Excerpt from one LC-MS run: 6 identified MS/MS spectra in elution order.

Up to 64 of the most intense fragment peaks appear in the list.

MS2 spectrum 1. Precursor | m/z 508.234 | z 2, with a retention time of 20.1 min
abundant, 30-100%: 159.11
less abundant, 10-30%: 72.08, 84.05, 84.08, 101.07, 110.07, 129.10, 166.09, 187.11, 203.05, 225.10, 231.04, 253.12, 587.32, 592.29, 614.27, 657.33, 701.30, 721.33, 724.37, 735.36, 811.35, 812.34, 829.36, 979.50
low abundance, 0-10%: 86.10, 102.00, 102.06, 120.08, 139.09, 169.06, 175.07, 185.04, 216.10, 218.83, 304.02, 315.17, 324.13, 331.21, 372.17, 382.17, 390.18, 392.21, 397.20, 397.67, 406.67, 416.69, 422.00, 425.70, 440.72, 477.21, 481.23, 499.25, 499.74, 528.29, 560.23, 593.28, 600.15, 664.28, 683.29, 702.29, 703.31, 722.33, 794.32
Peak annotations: 72.08 Imm-V, 84.05 Imm-Q-NH3, 101.07 Imm-Q, 110.07 Imm-H, 120.08 Imm-F, 159.11 a2, 166.09 y1, 187.11 b2, 216.10 int QS, 225.10 int SH, 253.12 y2, 315.17 b3, 372.17 y3-H2O, 382.17 b7++, 390.18 y3, 406.67 y7-NH3++, 416.69 b8-H2O++, 425.70 b8++, 477.21 y4, 614.27 y5, 683.29 y6-H2O, 701.30 y6, 811.35 y7-H2O, 812.34 y7-NH3, 829.36 y7
Leading candidate: SVQSHSHSF
How sure: 0.99
Lower-ranked matches: n/a
Modified residues: none
Formula: C43H62N14O15
Cleavages seen: 7 of 8
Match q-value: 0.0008
Neutral mass: 1014.453 Da

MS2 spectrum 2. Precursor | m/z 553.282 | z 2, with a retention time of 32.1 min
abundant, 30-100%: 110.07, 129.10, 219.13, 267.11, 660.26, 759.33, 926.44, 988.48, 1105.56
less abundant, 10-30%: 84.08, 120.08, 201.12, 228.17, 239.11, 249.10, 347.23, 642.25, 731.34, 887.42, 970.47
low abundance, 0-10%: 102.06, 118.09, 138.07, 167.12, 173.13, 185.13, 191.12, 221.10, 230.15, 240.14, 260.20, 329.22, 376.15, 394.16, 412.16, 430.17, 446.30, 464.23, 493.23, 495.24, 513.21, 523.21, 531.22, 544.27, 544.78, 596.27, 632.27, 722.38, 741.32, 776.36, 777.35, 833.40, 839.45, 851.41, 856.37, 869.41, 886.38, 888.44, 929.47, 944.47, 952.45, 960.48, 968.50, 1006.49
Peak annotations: 84.08 Imm-K-NH3, 102.06 Imm-E, 110.07 Imm-H, 118.09 y1, 201.12 y2-H2O, 219.13 y2, 228.17 int VK, 230.15 int KT, 239.11 a2, 249.10 b2-H2O, 267.11 b2, 329.22 y3-H2O, 347.23 y3, 376.15 int EYT-H2O, 394.16 int EYT, 412.16 b3-H2O, 430.17 b3, 446.30 y4, 493.23 int YTEV, 513.21 b4-H2O, 523.21 int EYTE, 531.22 b4, 544.27 precursor-H2O++, 632.27 a5, 642.25 b5-H2O, 660.26 b5, 731.34 a6, 741.32 b6-H2O, 759.33 b6, 839.45 y7, 869.41 b7-H2O, 887.42 b7, 960.48 a8, 968.50 y8, 970.47 b8-H2O, 988.48 b8, 1105.56 precursor
Leading candidate: HEYTEVKTV
How sure: 0.99
Lower-ranked matches: n/a
Modified residues: none
Formula: C49H76N12O17
Cleavages seen: 8 of 8
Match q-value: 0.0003
Neutral mass: 1104.549 Da

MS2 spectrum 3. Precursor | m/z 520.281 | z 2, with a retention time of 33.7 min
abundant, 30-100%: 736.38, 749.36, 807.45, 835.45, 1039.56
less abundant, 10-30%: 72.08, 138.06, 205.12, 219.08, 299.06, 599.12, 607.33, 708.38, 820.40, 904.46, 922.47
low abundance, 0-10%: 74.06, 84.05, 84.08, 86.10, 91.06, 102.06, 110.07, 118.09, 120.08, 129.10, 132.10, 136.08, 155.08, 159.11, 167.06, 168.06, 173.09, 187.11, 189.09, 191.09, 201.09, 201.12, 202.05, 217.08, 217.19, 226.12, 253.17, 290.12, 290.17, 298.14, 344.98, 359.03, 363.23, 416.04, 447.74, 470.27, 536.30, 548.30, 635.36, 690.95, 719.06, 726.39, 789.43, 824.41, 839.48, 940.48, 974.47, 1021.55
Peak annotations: 72.08 Imm-V, 84.05 Imm-E-H2O, 86.10 Imm-L/I, 102.06 Imm-E, 110.07 Imm-H, 118.09 y1, 173.09 a2, 187.11 y2-H2O, 201.09 b2, 205.12 y2, 470.27 b4, 536.30 int EIRH, 607.33 b5, 708.38 y6-H2O, 726.39 y6, 736.38 b6, 807.45 a7, 835.45 b7, 839.48 y7, 904.46 b8-H2O, 922.47 b8, 1039.56 precursor
Leading candidate: AEIRHEVSV
How sure: 0.99
Lower-ranked matches: n/a
Modified residues: none
Formula: C44H74N14O15
Cleavages seen: 7 of 8
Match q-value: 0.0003
Neutral mass: 1038.547 Da

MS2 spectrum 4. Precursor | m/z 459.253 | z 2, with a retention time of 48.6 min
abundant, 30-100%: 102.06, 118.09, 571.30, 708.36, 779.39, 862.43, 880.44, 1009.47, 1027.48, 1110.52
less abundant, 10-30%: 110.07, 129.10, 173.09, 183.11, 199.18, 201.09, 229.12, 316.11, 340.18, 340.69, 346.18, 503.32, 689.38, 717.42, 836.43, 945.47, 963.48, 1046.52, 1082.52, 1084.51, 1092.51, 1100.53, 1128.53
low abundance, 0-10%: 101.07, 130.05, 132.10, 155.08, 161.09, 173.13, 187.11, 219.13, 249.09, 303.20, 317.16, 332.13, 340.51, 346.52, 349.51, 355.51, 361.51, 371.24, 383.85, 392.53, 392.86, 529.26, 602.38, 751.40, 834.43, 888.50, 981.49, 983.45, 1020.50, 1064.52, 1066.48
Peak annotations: 102.06 Imm-E, 118.09 y1, 173.09 a2, 187.11 y4-NH3++, 201.09 b2, 303.20 y3, 316.11 b3, 503.32 y5, 602.38 y6, 717.42 y7
Leading candidate: AEDVLSGKV
How sure: 0.90
Lower-ranked matches: n/a
Modified residues: none
Formula: C39H68N10O15
Cleavages seen: 5 of 8
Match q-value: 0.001
Neutral mass: 916.491 Da
Probable second peptide in the scan: RLWDHATM[+15.9949]TEV/3 at m/z 458.89, with 571.30 b4, 708.36 b5, 779.39 b6, 880.44 b7, 1027.48 b8, 1128.53 b9

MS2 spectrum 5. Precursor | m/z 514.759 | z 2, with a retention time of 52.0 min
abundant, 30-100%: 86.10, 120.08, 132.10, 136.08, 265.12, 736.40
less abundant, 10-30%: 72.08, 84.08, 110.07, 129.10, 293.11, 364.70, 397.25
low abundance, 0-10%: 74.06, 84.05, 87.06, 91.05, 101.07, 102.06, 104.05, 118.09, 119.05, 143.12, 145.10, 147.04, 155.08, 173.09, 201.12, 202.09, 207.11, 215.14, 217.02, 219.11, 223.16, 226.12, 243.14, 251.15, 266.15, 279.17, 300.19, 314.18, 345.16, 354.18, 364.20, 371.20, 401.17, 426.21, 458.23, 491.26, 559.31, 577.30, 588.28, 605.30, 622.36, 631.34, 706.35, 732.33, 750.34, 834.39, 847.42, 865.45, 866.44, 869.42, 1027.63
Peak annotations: 84.05 Imm-E-H2O, 84.08 Imm-K-NH3, 86.10 Imm-L/I, 87.06 Imm-N, 102.06 Imm-E, 120.08 Imm-F, 132.10 y1, 136.08 Imm-Y, 265.12 a2, 279.17 y2, 293.11 b2, 314.18 int NKA, 588.28 b5-H2O, 622.36 y6, 732.33 b7-H2O, 736.40 y7, 750.34 b7, 865.45 y8
Leading candidate: YENKAGSFI
How sure: 0.99
Lower-ranked matches: n/a
Modified residues: none
Formula: C47H69N11O15
Cleavages seen: 5 of 8
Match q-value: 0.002
Neutral mass: 1027.503 Da

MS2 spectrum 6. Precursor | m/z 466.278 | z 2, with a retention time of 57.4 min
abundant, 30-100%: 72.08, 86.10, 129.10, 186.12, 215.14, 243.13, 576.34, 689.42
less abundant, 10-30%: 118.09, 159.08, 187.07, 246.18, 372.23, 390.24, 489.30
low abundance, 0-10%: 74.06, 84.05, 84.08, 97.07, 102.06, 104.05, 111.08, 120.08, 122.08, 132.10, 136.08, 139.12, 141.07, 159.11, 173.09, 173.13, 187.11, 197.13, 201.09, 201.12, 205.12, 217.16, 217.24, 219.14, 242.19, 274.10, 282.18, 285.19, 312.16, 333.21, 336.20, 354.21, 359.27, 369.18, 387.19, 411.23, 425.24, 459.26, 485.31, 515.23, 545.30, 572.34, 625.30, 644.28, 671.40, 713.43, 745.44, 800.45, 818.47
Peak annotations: 72.08 Imm-V, 84.05 Imm-E-H2O, 84.08 Imm-K-NH3, 86.10 Imm-L/I, 102.06 Imm-E, 118.09 y1, 173.13 int IS-CO, 186.12 int GK, 187.11 y2-H2O, 201.12 int IS, 205.12 y2, 215.14 a2, 243.13 b2, 285.19 int VGK, 333.21 y3, 372.23 y4-H2O, 390.24 y4, 425.24 b4-H2O, 489.30 y5, 576.34 y6, 671.40 y7-H2O, 689.42 y7, 800.45 y8-H2O, 818.47 y8
Leading candidate: LEISVGKSV
How sure: 0.99
Lower-ranked matches: n/a
Modified residues: none
Formula: C41H74N10O14
Cleavages seen: 8 of 8
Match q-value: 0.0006
Neutral mass: 930.541 Da

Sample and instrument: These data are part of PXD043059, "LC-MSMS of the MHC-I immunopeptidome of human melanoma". Species of origin: Homo sapiens. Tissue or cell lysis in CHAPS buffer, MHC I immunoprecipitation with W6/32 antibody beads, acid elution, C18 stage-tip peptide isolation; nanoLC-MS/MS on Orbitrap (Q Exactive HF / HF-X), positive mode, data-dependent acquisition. Experimental condition: extract: MHC class I immunoprecipitated peptides. No protease step here; the peptides were measured undigested.